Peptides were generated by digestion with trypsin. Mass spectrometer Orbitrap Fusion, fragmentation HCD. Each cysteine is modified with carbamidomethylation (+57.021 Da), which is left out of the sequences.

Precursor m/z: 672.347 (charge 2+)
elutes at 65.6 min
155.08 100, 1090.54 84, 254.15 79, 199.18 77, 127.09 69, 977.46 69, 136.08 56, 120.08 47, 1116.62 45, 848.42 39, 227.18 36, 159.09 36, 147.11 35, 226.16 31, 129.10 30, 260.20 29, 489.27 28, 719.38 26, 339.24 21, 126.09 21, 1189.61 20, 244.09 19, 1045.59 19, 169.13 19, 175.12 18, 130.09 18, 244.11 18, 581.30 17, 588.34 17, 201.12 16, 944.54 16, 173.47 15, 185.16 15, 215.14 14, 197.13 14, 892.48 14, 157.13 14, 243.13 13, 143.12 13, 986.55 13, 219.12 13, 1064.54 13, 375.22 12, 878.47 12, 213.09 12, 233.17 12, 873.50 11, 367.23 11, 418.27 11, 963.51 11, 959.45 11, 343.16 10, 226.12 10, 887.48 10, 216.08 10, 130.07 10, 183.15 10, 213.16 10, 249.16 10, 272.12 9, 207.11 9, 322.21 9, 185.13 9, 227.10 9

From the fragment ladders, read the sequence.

The precursor m/z of 672.347 at charge 2+ translates to a neutral mass of 1342.679 Da.

y series (read from the C-terminus; start 19.018, water plus a proton):
y1 147.11: +128.09 = K
y2 260.20: +113.09 = L/I
y3 375.22: +115.02 = D
y4 489.27: +114.05 = N
y5 588.34: +99.07 = V
y6 719.38: +131.04 = M
y7 848.42: +129.04 = E
y8 977.46: +129.04 = E
y9 1090.54: +113.08 = L/I
y10 1189.61: +99.07 = V
From the last y ion to the intact peptide (MH+): 154.08 = a gap that may be G + P (this step gives no order)

b ladder, read from the N-terminal end, beginning with a proton (1.007):
b2 155.08: +154.07 = a gap that may be G + P (this step gives no order)
b3 254.15: +99.07 = V
b4 367.23: +113.08 = L/I

From these steps alone: [gap 154.07]VLEEMVNDLK. Mass does not tell L from I, so L stands for either.

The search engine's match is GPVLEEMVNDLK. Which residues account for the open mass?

- GP: calculated 154.074, observed 154.07
Whole peptide: calculated 1342.680 Da, measured 1342.679.

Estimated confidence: 0.99
Assignments: a2 = 127.09; y1-H2O = 129.10; y1-NH3 = 130.09; y1 = 147.11; b2 = 155.08; int. PV-CO = 169.13; int. VL-CO = 185.16; int. PV = 197.13; int. VL = 213.16; int. LE-CO = 215.14; a3 = 226.16; int. LE = 243.13; b3 = 254.15; y2 = 260.20; a4 = 339.24; int. NDL = 343.16; b4 = 367.23; y3 = 375.22; y4 = 489.27; y5 = 588.34; y6 = 719.38; y7 = 848.42; y8-H2O = 959.45; y8 = 977.46; y9 = 1090.54; y10 = 1189.61